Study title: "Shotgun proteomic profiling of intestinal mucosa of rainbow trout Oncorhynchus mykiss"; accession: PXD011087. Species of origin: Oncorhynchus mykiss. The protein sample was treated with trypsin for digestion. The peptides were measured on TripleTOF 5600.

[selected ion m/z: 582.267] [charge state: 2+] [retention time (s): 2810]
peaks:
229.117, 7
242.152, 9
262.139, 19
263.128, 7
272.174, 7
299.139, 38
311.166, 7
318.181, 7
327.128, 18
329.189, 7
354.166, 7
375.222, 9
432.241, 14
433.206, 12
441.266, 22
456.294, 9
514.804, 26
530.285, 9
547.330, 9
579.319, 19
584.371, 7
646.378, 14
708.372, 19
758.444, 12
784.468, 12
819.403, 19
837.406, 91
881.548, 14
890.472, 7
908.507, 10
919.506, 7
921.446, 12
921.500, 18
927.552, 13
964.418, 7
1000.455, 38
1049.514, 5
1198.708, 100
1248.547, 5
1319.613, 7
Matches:
  YYEEFGIDK (confidence 99%)
Formula: C55H74N10O18
Theoretical neutral mass: 1162.5183 Da
Explained intensity: 42%
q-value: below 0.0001
Measured neutral mass: 1162.519 Da
Order not shown by the fragments: D8-K9
What each peak is: {"y7": 837.41, "a2": 299.14, "y8": 1000.46, "y5": 579.32, "y2": 262.14, "y7-H2O": 819.40, "b2": 327.13, "y4": 432.24, "internal FGID": 433.21, "y3": 375.22, "internal FGI": 318.18}